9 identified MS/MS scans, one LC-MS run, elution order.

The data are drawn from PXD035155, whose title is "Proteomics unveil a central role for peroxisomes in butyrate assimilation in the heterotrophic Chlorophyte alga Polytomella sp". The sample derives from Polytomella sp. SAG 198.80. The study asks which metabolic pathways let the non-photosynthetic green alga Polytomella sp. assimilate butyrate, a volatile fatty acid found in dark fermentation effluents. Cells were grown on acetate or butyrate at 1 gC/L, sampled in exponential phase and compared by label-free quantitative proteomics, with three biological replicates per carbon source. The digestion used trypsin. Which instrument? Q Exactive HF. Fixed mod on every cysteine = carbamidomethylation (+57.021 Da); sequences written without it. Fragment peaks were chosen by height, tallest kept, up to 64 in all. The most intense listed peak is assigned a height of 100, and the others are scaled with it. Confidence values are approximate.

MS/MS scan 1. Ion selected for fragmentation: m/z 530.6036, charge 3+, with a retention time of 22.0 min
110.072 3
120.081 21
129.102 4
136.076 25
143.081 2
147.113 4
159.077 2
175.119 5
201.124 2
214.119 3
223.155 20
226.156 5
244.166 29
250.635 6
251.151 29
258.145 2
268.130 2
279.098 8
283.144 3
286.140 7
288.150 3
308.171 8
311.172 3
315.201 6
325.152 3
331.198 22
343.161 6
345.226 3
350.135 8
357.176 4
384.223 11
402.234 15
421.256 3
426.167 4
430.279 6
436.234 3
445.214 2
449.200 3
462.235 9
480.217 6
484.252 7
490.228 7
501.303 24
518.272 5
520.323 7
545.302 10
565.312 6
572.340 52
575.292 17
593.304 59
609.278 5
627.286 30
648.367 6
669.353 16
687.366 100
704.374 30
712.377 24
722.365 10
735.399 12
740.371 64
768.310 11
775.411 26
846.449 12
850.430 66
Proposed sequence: HIPSTGFYDAVASPK (99%)
Mods: none
Formula: C73H108N18O22
Calculated monoisotopic mass: 1588.7886 Da
Precursor mass error: +0.3 ppm
Peak identities: imm(H) at 110.072 | imm(F) at 120.081 | y1-18 at 129.102 | imm(Y) at 136.076 | y1 at 147.113 | internal-TG at 159.077 | a2 at 223.155 | y2-18 at 226.156 | y2 at 244.166 | b2 at 251.151 | internal-VAS at 258.145 | internal-PST-18 at 268.130 | internal-YD at 279.098 | internal-PST at 286.140 | b6-18^2 at 288.150 | y3 at 331.198 | internal-PSTG at 343.161 | internal-YDA at 350.135 | internal-DAVA at 357.176 | y4-18 at 384.223 | y4 at 402.234 | internal-FYD at 426.167 | internal-YDAV at 449.200 | internal-PSTGF at 490.228 | y5 at 501.303 | b5-18 at 518.272 | a6 at 565.312 | y6 at 572.340 | b6-18 at 575.292 | b6 at 593.304 | y7-18 at 669.353 | y7 at 687.366 | a7 at 712.377 | b7-18 at 722.365 | b7 at 740.371 | y8 at 850.430

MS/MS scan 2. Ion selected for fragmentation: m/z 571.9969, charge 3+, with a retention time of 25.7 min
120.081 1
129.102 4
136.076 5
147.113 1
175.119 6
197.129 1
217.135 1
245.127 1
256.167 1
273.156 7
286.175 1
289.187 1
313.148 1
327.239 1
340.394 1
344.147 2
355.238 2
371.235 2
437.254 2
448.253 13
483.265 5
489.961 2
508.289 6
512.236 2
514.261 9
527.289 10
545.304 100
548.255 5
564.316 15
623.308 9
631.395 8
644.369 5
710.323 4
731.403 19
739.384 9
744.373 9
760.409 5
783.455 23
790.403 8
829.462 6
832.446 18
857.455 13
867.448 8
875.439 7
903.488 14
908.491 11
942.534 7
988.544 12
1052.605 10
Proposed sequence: IKVVVDEVTSVPSVSR (90%)
Mods: none
Formula: C75H132N20O25
Calculated monoisotopic mass: 1712.9672 Da
Precursor mass error: +0.9 ppm
Peak identities: y1 at 175.119 | internal-VP at 197.129 | y2-17 at 245.127 | y5^2 at 273.156 | internal-KVV at 327.239 | internal-VDE at 344.147 | y4 at 448.253 | y5-18 at 527.289 | y5 at 545.304 | y6 at 644.369 | y7 at 731.403 | b7 at 783.455 | y8 at 832.446 | b10-18 at 1052.605

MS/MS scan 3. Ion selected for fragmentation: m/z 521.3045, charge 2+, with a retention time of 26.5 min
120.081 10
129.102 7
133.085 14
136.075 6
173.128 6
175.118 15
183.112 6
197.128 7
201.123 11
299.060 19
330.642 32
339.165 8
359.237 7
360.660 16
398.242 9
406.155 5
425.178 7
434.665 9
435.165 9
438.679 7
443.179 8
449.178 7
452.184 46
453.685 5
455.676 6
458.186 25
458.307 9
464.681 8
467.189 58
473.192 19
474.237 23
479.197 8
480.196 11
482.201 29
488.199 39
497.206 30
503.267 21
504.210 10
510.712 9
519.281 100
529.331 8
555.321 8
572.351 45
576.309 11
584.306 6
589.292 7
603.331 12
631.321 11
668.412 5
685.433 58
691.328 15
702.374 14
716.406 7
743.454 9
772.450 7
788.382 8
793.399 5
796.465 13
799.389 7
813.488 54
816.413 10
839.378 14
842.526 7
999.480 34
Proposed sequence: EVQINGLIR (99%)
Mods: none
Formula: C45H80N14O14
Calculated monoisotopic mass: 1040.5978 Da
Precursor mass error: -3.3 ppm
Peak identities: y1 at 175.118 | a2 at 201.123 | b3-18 at 339.165 | y4 at 458.307 | y5-17 at 555.321 | y5 at 572.351 | b5 at 584.306 | y6-17 at 668.412 | y6 at 685.433 | y7-17 at 796.465 | y7 at 813.488

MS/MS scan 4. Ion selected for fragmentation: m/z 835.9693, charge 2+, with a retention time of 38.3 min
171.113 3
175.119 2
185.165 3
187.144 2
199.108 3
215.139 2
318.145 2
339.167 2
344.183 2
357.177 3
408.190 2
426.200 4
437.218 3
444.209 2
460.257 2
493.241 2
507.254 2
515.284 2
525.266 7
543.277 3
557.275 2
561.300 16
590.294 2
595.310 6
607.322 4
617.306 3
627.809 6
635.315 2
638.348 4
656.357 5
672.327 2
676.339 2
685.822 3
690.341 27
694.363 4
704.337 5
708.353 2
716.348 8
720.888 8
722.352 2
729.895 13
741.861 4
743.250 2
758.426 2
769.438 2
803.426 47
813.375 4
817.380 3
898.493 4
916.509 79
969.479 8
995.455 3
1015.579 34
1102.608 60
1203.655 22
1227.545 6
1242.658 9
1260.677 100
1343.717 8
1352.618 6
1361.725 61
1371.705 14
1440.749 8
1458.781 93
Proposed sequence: LVPTGTSVLIEGELSR (99%)
Mods: none
Formula: C73H127N19O25
Calculated monoisotopic mass: 1669.9251 Da
Precursor mass error: -0.6 ppm
Peak identities: internal-PT-28 at 171.113 | y1 at 175.119 | a2 at 185.165 | internal-PT at 199.108 | internal-PTGT at 357.177 | internal-PTGTS at 444.209 | internal-PTGTSV at 543.277 | y5 at 561.300 | b7-18 at 638.348 | b7 at 656.357 | y6-18 at 672.327 | y6 at 690.341 | y14-18^2 at 720.888 | y14^2 at 729.895 | y7 at 803.426 | y8-18 at 898.493 | y8 at 916.509 | y9 at 1015.579 | y10 at 1102.608 | y11 at 1203.655 | y12-18 at 1242.658 | y12 at 1260.677 | y13-18 at 1343.717 | y13 at 1361.725 | y14 at 1458.781

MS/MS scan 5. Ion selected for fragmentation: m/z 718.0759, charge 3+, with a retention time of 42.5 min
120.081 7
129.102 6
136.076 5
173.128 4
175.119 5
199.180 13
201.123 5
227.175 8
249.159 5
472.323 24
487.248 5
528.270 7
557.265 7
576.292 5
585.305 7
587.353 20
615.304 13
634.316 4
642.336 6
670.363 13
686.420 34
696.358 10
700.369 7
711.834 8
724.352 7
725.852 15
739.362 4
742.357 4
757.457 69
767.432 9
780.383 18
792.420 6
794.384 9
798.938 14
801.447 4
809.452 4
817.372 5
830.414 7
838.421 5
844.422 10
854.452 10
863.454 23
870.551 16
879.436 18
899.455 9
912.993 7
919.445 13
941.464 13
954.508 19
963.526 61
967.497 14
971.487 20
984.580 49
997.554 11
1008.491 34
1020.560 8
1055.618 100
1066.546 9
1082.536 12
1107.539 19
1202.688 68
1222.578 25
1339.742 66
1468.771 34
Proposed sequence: ILTVEKEHFANLAVDAILR (99%)
Mods: none
Formula: C98H162N26O28
Calculated monoisotopic mass: 2151.2052 Da
Precursor mass error: +0.3 ppm
Peak identities: imm(F) at 120.081 | internal-TV-28 at 173.128 | y1 at 175.119 | a2 at 199.180 | internal-TV at 201.123 | b2 at 227.175 | y4 at 472.323 | y5 at 587.353 | y6 at 686.420 | y7 at 757.457 | y14^2 at 798.938 | y15-18^2 at 854.452 | y15^2 at 863.454 | y8 at 870.551 | y16^2 at 912.993 | y17-18^2 at 954.508 | y17^2 at 963.526 | y9 at 984.580 | y10 at 1055.618 | y11 at 1202.688 | y12 at 1339.742 | y13 at 1468.771

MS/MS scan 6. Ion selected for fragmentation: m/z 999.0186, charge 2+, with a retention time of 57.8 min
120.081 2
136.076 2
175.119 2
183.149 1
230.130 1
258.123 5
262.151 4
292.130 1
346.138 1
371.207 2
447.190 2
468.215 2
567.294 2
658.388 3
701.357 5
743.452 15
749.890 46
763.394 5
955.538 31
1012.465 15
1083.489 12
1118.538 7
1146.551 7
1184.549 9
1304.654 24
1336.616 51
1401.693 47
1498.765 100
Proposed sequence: WALQPPGYEPDWLIGVR (99%)
Mods: none
Formula: C96H137N23O24
Calculated monoisotopic mass: 1996.0207 Da
Precursor mass error: +1.0 ppm
Peak identities: imm(Y) at 136.076 | y1 at 175.119 | a2 at 230.130 | b2 at 258.123 | b3 at 371.207 | y12^2 at 701.357 | y6 at 743.452 | y13^2 at 749.890 | y8 at 955.538 | y11 at 1304.654 | y12 at 1401.693 | y13 at 1498.765

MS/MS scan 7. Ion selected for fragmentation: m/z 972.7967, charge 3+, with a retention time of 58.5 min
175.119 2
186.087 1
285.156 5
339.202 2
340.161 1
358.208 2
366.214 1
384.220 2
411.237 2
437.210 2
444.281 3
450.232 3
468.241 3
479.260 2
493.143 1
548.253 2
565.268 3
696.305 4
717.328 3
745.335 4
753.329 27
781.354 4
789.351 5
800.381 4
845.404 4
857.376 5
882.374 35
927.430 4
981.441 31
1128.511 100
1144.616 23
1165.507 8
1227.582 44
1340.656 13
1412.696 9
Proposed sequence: QGVVTMEESKTAEDALVFVEGMQFDR (99%)
Mods: none
Formula: C125H198N32O44S2
Calculated monoisotopic mass: 2915.3681 Da
Precursor mass error: +0.1 ppm
Peak identities: y1 at 175.119 | b2 at 186.087 | b3 at 285.156 | b4-18 at 366.214 | b4 at 384.220 | y3 at 437.210 | b5-17 at 468.241 | y4-17 at 548.253 | y4 at 565.268 | y5 at 696.305 | y6 at 753.329 | b16^2 at 845.404 | b8-17 at 857.376 | y7 at 882.374 | y8 at 981.441 | y9 at 1128.511 | y10 at 1227.582 | y11 at 1340.656

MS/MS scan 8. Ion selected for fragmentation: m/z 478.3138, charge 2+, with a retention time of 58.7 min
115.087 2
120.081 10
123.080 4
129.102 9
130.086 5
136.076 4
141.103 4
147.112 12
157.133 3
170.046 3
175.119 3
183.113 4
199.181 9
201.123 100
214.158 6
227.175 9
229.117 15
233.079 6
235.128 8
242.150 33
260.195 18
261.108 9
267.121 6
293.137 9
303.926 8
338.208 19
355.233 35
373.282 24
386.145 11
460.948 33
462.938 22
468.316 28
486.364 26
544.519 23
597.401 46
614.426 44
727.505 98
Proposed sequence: DLLQILLK (99%)
Mods: none
Formula: C45H82N10O12
Calculated monoisotopic mass: 954.6114 Da
Precursor mass error: +1.8 ppm
Peak identities: y1-18 at 129.102 | y1-17 at 130.086 | y1 at 147.112 | internal-LL-28 at 199.181 | a2 at 201.123 | internal-LL at 227.175 | b2 at 229.117 | internal-LQ at 242.150 | y2 at 260.195 | internal-LLQ at 355.233 | y3 at 373.282 | internal-LLQI at 468.316 | y4 at 486.364 | y5-17 at 597.401 | y5 at 614.426 | y6 at 727.505

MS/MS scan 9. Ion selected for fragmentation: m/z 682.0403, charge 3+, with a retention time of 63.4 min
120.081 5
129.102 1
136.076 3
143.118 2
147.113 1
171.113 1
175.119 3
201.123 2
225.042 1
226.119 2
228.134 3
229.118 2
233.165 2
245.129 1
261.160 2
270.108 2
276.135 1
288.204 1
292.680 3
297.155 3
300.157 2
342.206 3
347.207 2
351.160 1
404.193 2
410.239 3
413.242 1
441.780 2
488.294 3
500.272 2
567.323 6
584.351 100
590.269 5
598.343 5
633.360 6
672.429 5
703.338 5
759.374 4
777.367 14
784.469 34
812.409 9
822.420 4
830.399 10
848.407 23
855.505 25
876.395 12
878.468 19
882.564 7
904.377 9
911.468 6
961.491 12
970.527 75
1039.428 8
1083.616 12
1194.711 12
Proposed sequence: VAGFSSLDALIDATVPQAIR (99%)
Mods: none
Formula: C91H150N24O29
Calculated monoisotopic mass: 2043.1001 Da
Precursor mass error: -0.5 ppm
Peak identities: imm(F) at 120.081 | a2 at 143.118 | b2 at 171.113 | y1 at 175.119 | internal-SL at 201.123 | internal-PQ at 226.119 | b3 at 228.134 | internal-LD at 229.118 | internal-AGF at 276.135 | y2 at 288.204 | y5^2 at 292.680 | internal-PQA at 297.155 | internal-LDA at 300.157 | internal-PQAI at 410.239 | internal-LDAL at 413.242 | y5-17 at 567.323 | y5 at 584.351 | b8-18 at 759.374 | b8 at 777.367 | y7 at 784.469 | b9-18 at 830.399 | b9 at 848.407 | y8 at 855.505 | b10 at 961.491 | y9 at 970.527 | y10 at 1083.616